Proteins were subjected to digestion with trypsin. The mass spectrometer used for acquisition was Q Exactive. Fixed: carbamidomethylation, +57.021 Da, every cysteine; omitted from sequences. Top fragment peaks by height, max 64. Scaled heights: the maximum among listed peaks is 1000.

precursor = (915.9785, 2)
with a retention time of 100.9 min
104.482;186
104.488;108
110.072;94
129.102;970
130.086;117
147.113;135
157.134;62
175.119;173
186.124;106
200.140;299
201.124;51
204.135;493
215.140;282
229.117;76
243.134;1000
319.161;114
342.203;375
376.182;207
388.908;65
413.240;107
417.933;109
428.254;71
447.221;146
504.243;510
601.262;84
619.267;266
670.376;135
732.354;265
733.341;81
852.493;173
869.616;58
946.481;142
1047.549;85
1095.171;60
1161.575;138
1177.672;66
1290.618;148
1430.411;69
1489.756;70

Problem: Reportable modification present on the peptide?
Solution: No, nothing to report.

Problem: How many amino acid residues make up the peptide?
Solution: Its length is 18 residues.

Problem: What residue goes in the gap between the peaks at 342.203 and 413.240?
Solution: The gap comes to 71.037. The residue that fits is alanine (A), residue mass 71.037.

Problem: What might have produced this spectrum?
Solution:
1. IEVAKENTTIIDGAGDGK (0.99)

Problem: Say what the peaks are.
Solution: 129.102 -> y1-H2O, 130.086 -> y1-NH3, 147.113 -> y1, 186.124 -> y2-H2O, 200.140 -> internal AK, 201.124 -> internal EV-CO, 204.135 -> y2, 215.140 -> a2, 229.117 -> internal EV, 243.134 -> b2, 319.161 -> y3, 342.203 -> b3, 376.182 -> y4, 413.240 -> b4, 428.254 -> internal EVAK, 447.221 -> y5, 504.243 -> y6, 601.262 -> y7-H2O, 619.267 -> y7, 670.376 -> b6, 732.354 -> y8, 946.481 -> y10, 1161.575 -> y12, 1290.618 -> y13, 1489.756 -> y15

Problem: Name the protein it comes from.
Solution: Chaperonin GroEL (groEL, Q7WNS4), residues 323 to 340.